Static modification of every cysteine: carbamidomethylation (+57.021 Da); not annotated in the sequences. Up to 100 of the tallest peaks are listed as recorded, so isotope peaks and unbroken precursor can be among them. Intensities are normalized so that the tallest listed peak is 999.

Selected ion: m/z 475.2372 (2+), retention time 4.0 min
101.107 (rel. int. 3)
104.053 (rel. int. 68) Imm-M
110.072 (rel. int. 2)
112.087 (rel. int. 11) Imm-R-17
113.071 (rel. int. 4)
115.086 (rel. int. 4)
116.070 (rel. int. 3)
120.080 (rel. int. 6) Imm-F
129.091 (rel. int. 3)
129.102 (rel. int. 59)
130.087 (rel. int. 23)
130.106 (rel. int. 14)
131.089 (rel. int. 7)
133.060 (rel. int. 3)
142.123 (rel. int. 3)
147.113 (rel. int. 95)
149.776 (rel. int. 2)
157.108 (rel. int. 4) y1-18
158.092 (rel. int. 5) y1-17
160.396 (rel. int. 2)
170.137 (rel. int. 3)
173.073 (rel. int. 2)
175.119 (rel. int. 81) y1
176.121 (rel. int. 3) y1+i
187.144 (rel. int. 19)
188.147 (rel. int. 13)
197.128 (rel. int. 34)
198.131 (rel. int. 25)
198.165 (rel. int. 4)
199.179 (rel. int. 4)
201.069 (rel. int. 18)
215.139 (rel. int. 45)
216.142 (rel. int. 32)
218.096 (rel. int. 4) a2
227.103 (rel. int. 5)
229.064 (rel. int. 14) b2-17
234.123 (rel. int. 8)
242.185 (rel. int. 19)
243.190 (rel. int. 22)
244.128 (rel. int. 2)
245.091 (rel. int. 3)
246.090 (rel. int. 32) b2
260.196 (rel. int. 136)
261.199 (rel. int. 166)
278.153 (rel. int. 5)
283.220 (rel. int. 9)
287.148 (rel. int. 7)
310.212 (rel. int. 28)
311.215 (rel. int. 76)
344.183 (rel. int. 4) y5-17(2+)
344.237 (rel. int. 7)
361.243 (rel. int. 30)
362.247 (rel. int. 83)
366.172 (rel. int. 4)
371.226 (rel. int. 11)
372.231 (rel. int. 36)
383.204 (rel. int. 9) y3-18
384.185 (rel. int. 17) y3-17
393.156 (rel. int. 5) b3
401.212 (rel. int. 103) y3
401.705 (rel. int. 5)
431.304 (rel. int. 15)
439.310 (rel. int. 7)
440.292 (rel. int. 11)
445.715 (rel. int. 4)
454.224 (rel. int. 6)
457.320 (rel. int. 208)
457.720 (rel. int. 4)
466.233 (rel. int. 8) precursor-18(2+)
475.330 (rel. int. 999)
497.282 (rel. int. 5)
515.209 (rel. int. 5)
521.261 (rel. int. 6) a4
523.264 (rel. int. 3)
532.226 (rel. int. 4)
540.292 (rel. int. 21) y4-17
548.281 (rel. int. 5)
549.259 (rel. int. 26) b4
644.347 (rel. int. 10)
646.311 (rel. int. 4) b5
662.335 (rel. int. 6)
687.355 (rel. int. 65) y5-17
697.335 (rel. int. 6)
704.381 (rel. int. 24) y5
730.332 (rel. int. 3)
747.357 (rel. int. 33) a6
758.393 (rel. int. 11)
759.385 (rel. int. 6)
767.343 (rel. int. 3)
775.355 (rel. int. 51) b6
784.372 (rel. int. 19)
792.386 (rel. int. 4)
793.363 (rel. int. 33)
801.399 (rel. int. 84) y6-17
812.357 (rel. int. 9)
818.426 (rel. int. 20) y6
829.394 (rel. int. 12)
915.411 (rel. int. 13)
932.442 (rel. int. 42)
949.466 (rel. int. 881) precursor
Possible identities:
1) MNFRPER (confident)
Error: -0.1 ppm
Intensity explained: 38%
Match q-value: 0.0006
Observed mass: 948.460 Da

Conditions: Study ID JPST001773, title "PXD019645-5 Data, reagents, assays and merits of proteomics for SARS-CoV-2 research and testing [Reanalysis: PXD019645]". For digestion, trypsin was used. Measurements were performed with Orbitrap Fusion Lumos as the instrument.